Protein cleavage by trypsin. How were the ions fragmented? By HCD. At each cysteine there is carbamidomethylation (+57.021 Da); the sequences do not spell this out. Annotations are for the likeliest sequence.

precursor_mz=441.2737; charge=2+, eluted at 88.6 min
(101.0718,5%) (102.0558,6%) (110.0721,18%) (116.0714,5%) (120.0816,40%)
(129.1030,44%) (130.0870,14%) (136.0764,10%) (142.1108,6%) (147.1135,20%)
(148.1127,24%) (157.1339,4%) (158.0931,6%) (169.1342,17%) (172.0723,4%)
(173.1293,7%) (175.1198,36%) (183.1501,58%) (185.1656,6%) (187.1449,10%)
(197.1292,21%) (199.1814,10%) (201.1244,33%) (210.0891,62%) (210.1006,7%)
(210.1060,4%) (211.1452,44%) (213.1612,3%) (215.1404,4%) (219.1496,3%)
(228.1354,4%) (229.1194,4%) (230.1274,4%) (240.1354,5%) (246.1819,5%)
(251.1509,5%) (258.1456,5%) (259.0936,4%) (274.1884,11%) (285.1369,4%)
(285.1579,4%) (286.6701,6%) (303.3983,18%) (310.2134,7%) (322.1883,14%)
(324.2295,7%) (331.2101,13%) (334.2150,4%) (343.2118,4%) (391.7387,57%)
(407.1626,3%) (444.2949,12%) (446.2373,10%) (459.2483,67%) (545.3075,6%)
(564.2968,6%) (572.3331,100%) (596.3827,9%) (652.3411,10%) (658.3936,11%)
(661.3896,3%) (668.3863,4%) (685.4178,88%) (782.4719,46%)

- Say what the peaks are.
  - y1, 175.1198
- y2, 322.1883
- y3, 459.2483
- y4, 572.3331
- y4++, 286.6701
- y5, 685.4178
- y5++, 343.2118
- y6, 782.4719
- y6++, 391.7387
- b2, 197.1292
- b3, 310.2134
- y1-NH3, 158.0931
- y5-NH3, 668.3863
- a2, 169.1342
- internal PL-CO, 183.1501
- internal PL, 211.1452
- internal IH, 251.1509
- internal HF, 285.1369
- internal PLI, 324.2295
- imm. H, 110.0721
- imm. F, 120.0816

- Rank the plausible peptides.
  VPLIHFR (confidence 0.99)

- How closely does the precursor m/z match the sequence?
  The expected m/z is 441.2714, making the error +5.1 ppm.

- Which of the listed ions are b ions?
  b2 and b3.

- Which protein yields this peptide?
  FI15226p1 (CG8446-RE, G2J5Y4), residues 13 to 19 (other genes whose proteins hold it: 1).

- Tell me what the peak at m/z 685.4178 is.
  The peak at m/z 685.4178 is the ion y5, which here means the last 5 residues (LIHFR), charge 1+.